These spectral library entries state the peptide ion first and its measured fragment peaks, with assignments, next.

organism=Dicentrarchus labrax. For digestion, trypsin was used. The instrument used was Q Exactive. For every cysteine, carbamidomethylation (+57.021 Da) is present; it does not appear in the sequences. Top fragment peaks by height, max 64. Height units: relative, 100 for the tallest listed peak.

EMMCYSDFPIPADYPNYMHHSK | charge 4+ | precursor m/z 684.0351
BEGIN PEAKS
211.144;10 = internal PI
212.103;7 = internal PN
225.098;7 = internal HS
233.095;9 = a2
234.144;13 = y2
242.149;6
251.102;8 = internal YS
261.090;10 = b2
275.125;10 = internal HH
284.124;100 = internal PAD
292.078;10 = internal MC
296.106;9 = internal CY-28
324.101;6 = internal CY
353.193;8 = y3-18
371.203;22 = y3
374.120;12 = b3-18
375.166;7 = internal YPN
391.146;7
419.192;41
443.141;10
447.187;32 = internal SDFP
487.218;7 = y12(3+)
507.234;14 = y8(2+)
508.149;7
508.264;17 = y4
526.160;14 = internal CYSD
534.150;11 = b4-18
546.287;11
552.161;8 = b4
588.766;10 = y9(2+)
606.204;10
639.302;13 = y5
643.266;11 = internal PNYMH
647.334;29
657.199;9
658.281;5 = internal PADYPN
681.797;6 = y11(2+)
682.297;7 = y11(2+)+i
697.212;5 = b5-18
721.318;9 = y12-18(2+)
730.324;59 = y12(2+)
746.405;6
780.323;11 = internal PNYMHH
802.364;11 = y6
825.457;5
849.427;7
860.447;8
867.356;6
899.273;7 = b7-18
916.405;11 = y7
917.282;21 = b7
933.311;5
938.539;7
995.450;11 = y8-18
1013.461;83 = y8
1046.339;7 = b8-18
1064.349;16 = b8
1089.439;10
1105.547;5
1176.518;19 = y9
1226.502;5
1291.550;16 = y10
1362.588;9 = y11
1459.640;11 = y12
END PEAKS
Confidence: 0.99

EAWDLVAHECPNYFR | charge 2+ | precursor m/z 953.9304
BEGIN PEAKS
144.566;4
159.092;39 = Imm-W
169.134;8
175.119;14 = y1
187.087;7
201.087;7 = b2
209.104;7 = internal AH
212.103;6 = internal PN
214.119;4
217.137;9
223.156;6
229.118;7 = internal DL
240.098;7
245.132;5
251.150;5
261.486;4
267.109;5 = internal HE
285.087;8
300.156;4
302.114;19 = internal WD
328.187;5 = internal DLV
358.161;4
369.156;10 = b3-18
373.150;14 = internal AWD
415.197;7 = internal WDL
429.198;7
444.186;4
456.188;4
484.183;26 = b4-18
486.235;4 = internal AWDL
502.193;21 = b4
556.241;5
561.743;5 = y8(2+)
570.258;5
587.283;10 = a5
597.264;10 = y9(2+)
615.277;15 = b5
696.345;22 = y5
703.338;5 = y11(2+)
704.342;7
714.346;7 = b6
785.384;6 = b7
839.434;20
853.888;4 = y13(2+)
856.377;38 = y6
872.337;5
922.439;5 = b8
923.438;7
944.926;6 = precursor-18(2+)
950.475;5
967.493;7
985.418;39 = y7
1033.477;4 = b9-18
1051.485;7 = b9
1081.581;6
1105.453;7 = y8-17
1122.479;62 = y8
1193.516;100 = y9
1196.611;6
1292.583;33 = y10
1308.694;4
1309.699;6
1405.669;11 = y11
1520.690;10 = y12
END PEAKS
Confidence: 0.99

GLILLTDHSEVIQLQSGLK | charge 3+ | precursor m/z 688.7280
BEGIN PEAKS
143.118;86 = a2
147.113;34 = y1
159.092;22
171.113;51 = b2
175.119;8
185.164;12
197.129;10
199.180;44 = internal LI-28
225.098;14 = internal HS
227.175;37 = internal LI
239.175;23
242.150;21 = internal IQ
253.093;17 = internal DH
260.197;12 = y2
263.139;13
284.197;100 = b3
317.218;24 = y3
352.258;10
354.140;17 = internal TDH
369.286;12 = a4
376.117;8
386.203;8 = internal LQSG
397.281;25 = b4
404.250;55 = y4
439.229;8
467.224;12 = internal LTDH
469.167;8 = internal DHSE
514.297;11 = y5-18
515.281;20 = y5-17
532.309;37 = y5
570.216;9
580.310;10
645.393;81 = y6
667.340;8
669.283;14
669.872;18 = y12(2+)
683.298;13
755.440;12 = y7-18
756.425;33 = y7-17
769.406;8
773.450;90 = y7
777.909;18 = y14(2+)
782.368;27
796.381;16
825.444;16 = y15-18(2+)
834.450;44 = y15(2+)
881.989;15 = y16-18(2+)
886.533;70 = y8
890.993;44 = y16(2+)
895.453;32
909.469;10
947.531;13 = y17(2+)
985.605;28 = y9
1008.535;25
1023.510;13
1061.562;15 = b10-18
1079.573;37 = b10
1114.645;35 = y10
1136.595;12
1178.641;53 = b11
1201.678;57 = y11
1249.678;10
1291.728;11 = b12
1338.739;11 = y12
END PEAKS
Confidence: 0.99

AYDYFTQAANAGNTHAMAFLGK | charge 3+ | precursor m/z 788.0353
BEGIN PEAKS
175.119;14
186.087;8 = internal AN
186.124;10 = y2-18
200.103;7 = internal QA
204.134;44 = y2
207.113;99 = a2
212.103;8 = internal TQ-18
228.134;6
229.118;7
230.113;27 = internal TQ
235.108;51 = b2
251.103;35 = internal YD-28
257.124;9 = internal AAN
279.097;51 = internal YD
283.143;16 = internal YF-28
301.150;13 = internal TQA
309.159;8
311.138;7 = internal YF
315.166;8
317.218;21 = y3
343.161;22
350.134;100 = b3
359.172;13
398.203;12
402.245;8
426.165;16 = internal DYF
448.219;8 = internal FTQA
452.181;13
464.286;13 = y4
474.201;12
485.203;12
497.202;10
507.236;6
535.323;11 = y5
604.304;15
606.303;10
632.374;6
666.363;12 = y6
683.291;6
701.848;14 = y14(2+)
719.388;8
732.365;7
737.399;14 = y7
737.866;10
792.885;8 = y16-17(2+)
793.385;9 = y16-17(2+)+i
832.472;8
852.421;7
872.408;28
874.457;13 = y8
932.480;11
939.411;7
940.417;7
972.480;6
975.507;10 = y9
989.500;58
1102.587;24
1146.575;29 = y11
1217.603;11 = y12
1219.599;7
1331.648;17 = y13
1402.691;16 = y14
1473.730;13 = y15
1475.718;9
END PEAKS
Confidence: 0.99

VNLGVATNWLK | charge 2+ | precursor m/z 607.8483
BEGIN PEAKS
84.081;8 = Imm-K-17
86.097;39 = Imm-L/I
87.056;5 = Imm-N
110.072;6
120.081;3
127.050;4
127.087;6
129.102;9 = y1-18
130.086;5 = y1-17
136.076;14
147.113;9 = y1
159.092;7 = Imm-W
169.097;16
171.113;4 = internal LG
173.056;3
175.119;3
183.113;4
186.124;11 = a2
197.092;23 = b2-17
200.139;14 = internal NL-28
214.118;100 = b2
228.134;14 = internal NL
244.166;5
260.197;8 = y2
269.124;3 = internal ATN-18
270.181;4 = internal LGV
271.140;3
273.134;3 = internal NW-28
282.181;4
285.156;10 = internal NLG
287.135;6 = internal ATN
294.181;8
301.129;4 = internal NW
310.177;3 = b3-17
313.151;4
327.202;8 = b3
339.202;10
356.230;3 = a4
367.197;19 = b4-17
384.224;10 = b4
402.177;5 = internal TNW
414.214;4 = internal NWL
438.271;4
445.219;7
446.276;12 = y3
469.745;4
473.214;7 = internal ATNW
480.267;7
505.251;4
560.319;9 = y4
569.269;2
586.297;4
612.276;4
661.366;17 = y5
714.393;5 = y6-18
725.360;4
732.403;44 = y6
742.389;3
776.407;4
831.471;13 = y7
841.430;4
888.493;45 = y8
938.482;4
1001.577;16 = y9
END PEAKS
Confidence: 0.99